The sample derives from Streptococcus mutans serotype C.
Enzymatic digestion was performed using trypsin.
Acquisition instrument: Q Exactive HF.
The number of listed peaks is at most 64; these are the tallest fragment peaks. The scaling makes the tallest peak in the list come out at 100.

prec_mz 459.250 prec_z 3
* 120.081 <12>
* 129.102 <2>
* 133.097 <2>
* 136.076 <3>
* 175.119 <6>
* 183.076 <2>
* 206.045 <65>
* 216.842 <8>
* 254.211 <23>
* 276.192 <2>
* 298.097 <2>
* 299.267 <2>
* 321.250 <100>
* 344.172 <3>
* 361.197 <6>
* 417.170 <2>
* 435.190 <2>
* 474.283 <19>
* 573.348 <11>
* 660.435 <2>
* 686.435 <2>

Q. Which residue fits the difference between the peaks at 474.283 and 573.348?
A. Here the gap is 99.065, a match for valine (V) with its residue mass of 99.068.

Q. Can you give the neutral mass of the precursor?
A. 1374.728 Da = 3 × (m/z − 1.00728).

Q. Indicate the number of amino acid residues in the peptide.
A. The peptide has 11 residues.

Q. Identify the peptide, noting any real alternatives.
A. EADFINIVIWR
Assignment confidence: very high

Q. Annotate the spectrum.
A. {"imm. F": 120.081, "y1+": 175.119, "b2-H2O+": 183.076, "b3-H2O+": 298.097, "y2-NH3+": 344.172, "y2+": 361.197, "y3+": 474.283, "y4+": 573.348, "y5+": 686.435}

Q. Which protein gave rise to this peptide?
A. Single-stranded DNA-binding protein (ssb, Q8DSD8), residues 45 to 55.

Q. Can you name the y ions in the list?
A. y1, y2, y3, y4 and y5.

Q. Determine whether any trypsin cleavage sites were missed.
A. Missed sites: 0.